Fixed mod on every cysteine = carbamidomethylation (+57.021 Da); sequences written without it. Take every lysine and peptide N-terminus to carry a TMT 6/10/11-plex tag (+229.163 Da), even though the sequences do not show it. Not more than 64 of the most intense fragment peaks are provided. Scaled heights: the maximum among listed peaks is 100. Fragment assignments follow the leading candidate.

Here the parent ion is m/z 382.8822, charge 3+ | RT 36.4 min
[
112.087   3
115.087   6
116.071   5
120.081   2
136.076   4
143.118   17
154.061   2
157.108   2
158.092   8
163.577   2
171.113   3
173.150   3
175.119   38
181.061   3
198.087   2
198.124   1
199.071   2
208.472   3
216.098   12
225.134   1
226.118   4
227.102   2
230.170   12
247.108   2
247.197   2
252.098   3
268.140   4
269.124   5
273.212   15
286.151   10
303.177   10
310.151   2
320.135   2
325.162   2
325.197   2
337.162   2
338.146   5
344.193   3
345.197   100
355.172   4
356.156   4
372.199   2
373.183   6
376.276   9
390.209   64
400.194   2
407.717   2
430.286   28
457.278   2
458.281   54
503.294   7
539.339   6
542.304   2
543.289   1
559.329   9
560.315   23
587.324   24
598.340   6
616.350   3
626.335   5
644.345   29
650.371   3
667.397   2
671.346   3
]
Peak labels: immonium R-NH3 = 112.087, int(GL-CO) = 143.118, y1-H2O+ = 157.108, y1-NH3+ = 158.092, int(GL) = 171.113, y1+ = 175.119, int(SQ-H2O) = 198.087, int(SQ) = 216.098, whole tag = 230.170, y2-NH3+ = 286.151, y2+ = 303.177, b1+ = 345.197, y3-H2O+ = 372.199, y3-NH3+ = 373.183, y3+ = 390.209, a2+ = 430.286, b2+ = 458.281, y4+ = 503.294, y5-H2O+ = 542.304, y5-NH3+ = 543.289, a3+ = 559.329, y5+ = 560.315, b3+ = 587.324, a4+ = 616.350, b4-H2O+ = 626.335, b4+ = 644.345, y6-H2O+ = 671.346
Interpretation: DLEGLSQR (almost certain)
Modified residues: only the fixed ones | Molecular formula: C45[13C]4H84N13[15N]O17 | Calculated monoisotopic mass: 1145.6243 Da | Species: Homo sapiens | Precursor neutral mass: 1145.625 Da | Order not fixed by the main ion series: none

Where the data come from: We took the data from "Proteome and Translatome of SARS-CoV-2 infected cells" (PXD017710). The sample originates from Homo sapiens. The enzyme used for digestion was trypsin. Note that the data were acquired on Q Exactive HF with HCD fragmentation.